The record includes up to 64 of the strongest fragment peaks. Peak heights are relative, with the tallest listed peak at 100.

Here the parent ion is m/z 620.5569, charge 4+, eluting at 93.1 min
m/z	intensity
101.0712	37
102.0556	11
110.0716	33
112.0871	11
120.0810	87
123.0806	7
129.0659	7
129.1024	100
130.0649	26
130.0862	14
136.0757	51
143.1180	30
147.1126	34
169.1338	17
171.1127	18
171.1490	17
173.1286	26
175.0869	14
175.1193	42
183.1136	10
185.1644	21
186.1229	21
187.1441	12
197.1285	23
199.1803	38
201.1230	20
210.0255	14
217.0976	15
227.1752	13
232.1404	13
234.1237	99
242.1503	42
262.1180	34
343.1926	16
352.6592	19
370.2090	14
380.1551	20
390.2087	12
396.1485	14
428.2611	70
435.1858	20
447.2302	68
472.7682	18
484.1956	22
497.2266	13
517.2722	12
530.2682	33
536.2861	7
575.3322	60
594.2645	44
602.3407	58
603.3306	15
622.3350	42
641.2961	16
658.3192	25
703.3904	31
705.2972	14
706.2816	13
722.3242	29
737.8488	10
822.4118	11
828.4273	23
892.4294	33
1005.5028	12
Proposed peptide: NFSDNQLQEGKNVIGLQM[Oxidation]GTNR
ID confidence: good
Also possible: nothing close
PTMs: oxidation on M18; Chemical formula: C102H167N33O37S; Precursor mass error: +2.6 ppm; Cleavages seen: 9 of 21; Species: Homo sapiens
Assignments:
immonium Q: 101.0712
immonium E: 102.0556
immonium R-NH3: 112.0871
immonium F: 120.0810
y1+: 175.1193
a2+: 234.1237
b2+: 262.1180
y6-H2O++: 352.6592
int(QLQ): 370.2090
y3+: 390.2087
y4+: 447.2302
y5-CH4SO+: 530.2682
y5+: 594.2645
y6-NH3+: 705.2972
b6+: 706.2816
y6+: 722.3242
b13++: 737.8488
y15-NH3++: 822.4118
y8-CH4SO+: 828.4273
y8+: 892.4294

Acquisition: Taxon: Homo sapiens. Sample conditions: strain: primary erythroid progenitor (CFU-E) cells; material: whole cell lysate; clinical group: healthy donor; treatment: unstimulated, growth factor deprived; method: label-free LC-MS/MS, Q Exactive. The peptides result from digestion with trypsin. Which fragmentation method? HCD.